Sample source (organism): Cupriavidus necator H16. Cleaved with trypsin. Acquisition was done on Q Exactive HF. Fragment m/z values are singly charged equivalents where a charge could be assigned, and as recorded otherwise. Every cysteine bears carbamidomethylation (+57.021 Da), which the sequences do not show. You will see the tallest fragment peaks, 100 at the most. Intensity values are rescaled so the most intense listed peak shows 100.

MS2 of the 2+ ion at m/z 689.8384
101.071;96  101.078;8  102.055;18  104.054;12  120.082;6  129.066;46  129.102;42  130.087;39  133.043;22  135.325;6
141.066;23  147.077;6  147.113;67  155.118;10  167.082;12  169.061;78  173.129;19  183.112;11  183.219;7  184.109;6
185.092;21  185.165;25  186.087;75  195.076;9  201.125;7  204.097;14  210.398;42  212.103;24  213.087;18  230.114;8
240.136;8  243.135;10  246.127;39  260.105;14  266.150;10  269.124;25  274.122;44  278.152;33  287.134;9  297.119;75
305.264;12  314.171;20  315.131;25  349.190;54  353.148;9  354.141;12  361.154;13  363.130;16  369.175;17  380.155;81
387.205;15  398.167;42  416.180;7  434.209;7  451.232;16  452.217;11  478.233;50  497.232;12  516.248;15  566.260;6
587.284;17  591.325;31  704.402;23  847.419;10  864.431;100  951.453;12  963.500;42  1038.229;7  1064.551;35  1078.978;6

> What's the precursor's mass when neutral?
The calculation (m/z − 1.00728) × 2 returns 1377.662 Da.

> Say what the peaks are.
101.071 = imm. Q, 102.055 = a1, 104.054 = imm. M, 129.102 = y1-H2O, 130.087 = y1-NH3, 133.043 = imm. C(cam), 147.113 = y1, 169.061 = b2-H2O, 173.129 = int. TV-CO, 183.112 = int. TV-H2O, 186.087 = int. GQ, 201.125 = int. TV, 212.103 = int. QT-H2O, 230.114 = int. QT, 243.135 = int. IE, 246.127 = int. CI-CO, 260.105 = int. VC, 274.122 = int. CI, 278.152 = y2, 287.134 = a3, 297.119 = b3-H2O, 314.171 = int. IEA, 315.131 = b3, 349.190 = y3, 361.154 = int. TVC, 387.205 = int. CII, 398.167 = b4-H2O, 416.180 = b4, 478.233 = y4, 497.232 = b5-H2O, 516.248 = int. CIIE, 591.325 = y5, 704.402 = y6, 864.431 = y7, 963.500 = y8, 1064.551 = y9

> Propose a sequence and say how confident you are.
EGQTVCIIEAMK - confident

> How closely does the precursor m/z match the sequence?
The m/z calculates to 689.8389, so the error is -0.7 ppm.

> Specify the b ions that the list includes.
b3 and b4.